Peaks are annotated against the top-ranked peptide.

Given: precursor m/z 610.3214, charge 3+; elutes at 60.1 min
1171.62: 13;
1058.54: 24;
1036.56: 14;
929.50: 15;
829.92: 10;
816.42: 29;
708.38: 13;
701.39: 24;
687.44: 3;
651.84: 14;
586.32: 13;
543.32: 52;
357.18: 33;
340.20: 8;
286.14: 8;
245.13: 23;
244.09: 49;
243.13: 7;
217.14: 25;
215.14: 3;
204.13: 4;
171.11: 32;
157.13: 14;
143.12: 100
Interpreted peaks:
ion	m/z
a2	143.12
b2	171.11
y2	204.13
IE-CO internal	215.14
LM-CO internal	217.14
IE internal	243.13
DQ internal	244.09
LM internal	245.13
b3	286.14
PNK internal	340.20
LDQ internal	357.18
y5	543.32
y11++	586.32
y12++	651.84
y7	701.39
y13++	708.38
y8	816.42
y15++	829.92
y9	929.50
y10	1058.54
y11	1171.62
Candidate: GLDQLMIELDGTPNKGK
ID confidence: 99%
Share of listed intensity explained: 94%
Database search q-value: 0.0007
Residues the ladder does not order: G1-L2, G11-T12, P13-K15, G16-K17

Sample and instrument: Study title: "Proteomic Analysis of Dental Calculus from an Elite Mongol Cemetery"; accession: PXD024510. Shotgun palaeoproteomics of ancient human dental calculus from Mongol-era elite individuals in permafrost burials was used to detect dietary proteins, especially milk proteins from yak, horse, cattle and sheep/goat. Calculus from 11 adult individuals was analysed, one run per individual, with no experimental groups. The sample: organism: Homo sapiens; material: dental calculus (archaeological); extract: SP3 protein extraction, trypsin digest. Digestion was done with trypsin.